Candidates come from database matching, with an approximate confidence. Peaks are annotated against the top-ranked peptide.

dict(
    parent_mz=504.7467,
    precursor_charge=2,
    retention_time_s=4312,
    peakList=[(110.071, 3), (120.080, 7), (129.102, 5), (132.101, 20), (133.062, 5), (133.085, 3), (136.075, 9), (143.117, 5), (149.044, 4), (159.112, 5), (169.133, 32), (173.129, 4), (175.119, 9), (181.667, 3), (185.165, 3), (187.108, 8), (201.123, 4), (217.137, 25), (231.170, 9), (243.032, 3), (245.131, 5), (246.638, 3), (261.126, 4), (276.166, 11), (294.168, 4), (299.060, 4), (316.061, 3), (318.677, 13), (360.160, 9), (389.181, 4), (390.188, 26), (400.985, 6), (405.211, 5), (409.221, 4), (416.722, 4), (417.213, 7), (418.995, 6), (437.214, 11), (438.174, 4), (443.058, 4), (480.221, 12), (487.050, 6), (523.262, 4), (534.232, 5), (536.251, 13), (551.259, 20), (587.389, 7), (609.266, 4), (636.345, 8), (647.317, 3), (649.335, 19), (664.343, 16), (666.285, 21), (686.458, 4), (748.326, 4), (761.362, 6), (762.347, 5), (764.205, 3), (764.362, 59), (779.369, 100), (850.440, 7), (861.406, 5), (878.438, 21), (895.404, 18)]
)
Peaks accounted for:
175.119 y(1) +R
276.166 y(2) +T
405.211 y(3) +E
536.251 y(4) +M
649.335 y(5) +L
764.362 y(6) +D
895.404 y(7) +M
245.131 b(2) +LM
360.160 b(3) +D
217.137 a(2)
Proposed peptides:
1. LMDLMETR (confidence 99%)
Modified residues: none
Elemental formula: C41H73N11O14S2
Precursor mass error: +0.9 ppm
Intensity explained: 26%
Cleavages seen: 7 of 7
Protein: DNA translocase FtsK (ftsK, P9WNA3)
Protein positions: 790-797
Observed mass: 1007.479 Da
Stretches of unproven order: none

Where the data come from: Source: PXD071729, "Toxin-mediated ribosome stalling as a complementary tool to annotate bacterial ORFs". Organism(s): Mycobacterium tuberculosis H37Rv. Proteins were subjected to digestion with trypsin. Spectra from Orbitrap Eclipse.